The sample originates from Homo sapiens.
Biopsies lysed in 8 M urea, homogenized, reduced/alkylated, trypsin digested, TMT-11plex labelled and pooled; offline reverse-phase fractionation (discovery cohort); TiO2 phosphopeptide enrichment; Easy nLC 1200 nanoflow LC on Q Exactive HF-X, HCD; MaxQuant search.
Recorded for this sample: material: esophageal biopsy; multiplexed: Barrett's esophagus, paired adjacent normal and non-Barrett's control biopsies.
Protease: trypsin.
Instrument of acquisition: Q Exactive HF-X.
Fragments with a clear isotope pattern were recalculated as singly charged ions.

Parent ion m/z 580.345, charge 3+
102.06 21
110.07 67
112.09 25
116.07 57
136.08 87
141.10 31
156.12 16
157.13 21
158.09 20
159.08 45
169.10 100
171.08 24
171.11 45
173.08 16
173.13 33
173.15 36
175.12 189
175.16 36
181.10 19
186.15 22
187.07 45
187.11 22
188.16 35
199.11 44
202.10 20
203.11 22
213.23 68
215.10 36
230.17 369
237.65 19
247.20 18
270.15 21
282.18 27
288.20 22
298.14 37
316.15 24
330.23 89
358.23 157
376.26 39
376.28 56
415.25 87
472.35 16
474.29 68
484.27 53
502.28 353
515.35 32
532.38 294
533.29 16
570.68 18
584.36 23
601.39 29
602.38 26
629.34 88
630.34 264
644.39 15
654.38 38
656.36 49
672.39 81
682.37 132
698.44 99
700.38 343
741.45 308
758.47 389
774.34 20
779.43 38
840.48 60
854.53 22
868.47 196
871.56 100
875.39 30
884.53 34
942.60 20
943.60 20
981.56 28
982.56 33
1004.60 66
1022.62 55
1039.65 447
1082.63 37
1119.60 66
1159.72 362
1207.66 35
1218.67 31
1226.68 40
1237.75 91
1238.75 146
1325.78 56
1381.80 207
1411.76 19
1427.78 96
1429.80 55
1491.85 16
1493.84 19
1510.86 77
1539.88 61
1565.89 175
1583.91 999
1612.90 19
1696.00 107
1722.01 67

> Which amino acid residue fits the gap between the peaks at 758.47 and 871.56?
A gap of 113.09 fits leucine or isoleucine (L/I), residue mass 113.08.

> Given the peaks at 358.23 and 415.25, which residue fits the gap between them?
The gap comes to 57.02. The residue that fits is glycine (G), residue mass 57.02.

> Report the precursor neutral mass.
Using (m/z − 1.00728) × 3, the mass is 1738.013 Da.

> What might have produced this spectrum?
(tmt)-QGSPTPALPEK(tmt)R 99%

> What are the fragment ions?
102.06 Imm-E, 112.09 Imm-R-NH3, 141.10 internal PA-CO, 158.09 y1-NH3, 169.10 internal PA, 171.11 internal PT-CO, 175.12 y1, 181.10 internal PT-H2O, 199.11 internal PT, 230.17 intact tag, 270.15 internal TPA, 282.18 internal PAL, 330.23 a1, 358.23 b1, 415.25 b2, 474.29 a3, 484.27 b3-H2O, 502.28 b3, 515.35 y2-NH3, 532.38 y2, 584.36 internal PEK(tmt), 644.39 y3-NH3, 654.38 y10-NH3 2+, 672.39 a5, 682.37 b5-H2O, 700.38 b5, 741.45 y4-NH3, 758.47 y4, 779.43 b6-H2O, 840.48 a7, 854.53 y5-NH3, 868.47 b7, 871.56 y5, 942.60 y6, 943.60 y6 13C, 981.56 b8, 982.56 b8 13C, 1022.62 y7-NH3, 1039.65 y7, 1207.66 b10, 1237.75 y9, 1381.80 y11

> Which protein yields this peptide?
Tensin-1 (TNS1, Q9HBL0), residues 1483 to 1494.

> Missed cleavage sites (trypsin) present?
Yes; the enzyme missed 1, after K11.

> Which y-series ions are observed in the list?
y1, y2, y4, y5, y6, y7, y9 and y11.

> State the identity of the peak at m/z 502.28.
Peak m/z 502.28 -> b3: the first 3 residues (QGS), charge 1+.